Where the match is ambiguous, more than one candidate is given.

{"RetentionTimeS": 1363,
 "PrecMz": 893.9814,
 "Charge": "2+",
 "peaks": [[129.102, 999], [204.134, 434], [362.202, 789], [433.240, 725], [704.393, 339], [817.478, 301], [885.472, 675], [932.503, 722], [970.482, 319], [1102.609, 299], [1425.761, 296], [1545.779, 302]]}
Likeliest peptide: KLAEENGIDLATVAGTGK
Assignment confidence: fairly high, 90%
Modified residues: none; Precursor error: +0.6 ppm; Matched intensity: 100%; Precursor neutral mass: 1785.948 Da
Assignments: y1-H2O 129.10, y2 204.13, y4 362.20, y5 433.24, y8 704.39, y9 817.48, p-NH3 2+ 885.47, y10 932.50, b9 970.48, y12 1102.61, b14 1425.76, y16 1545.78

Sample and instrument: For digestion, trypsin was used. Spectra were acquired on Orbitrap Astral.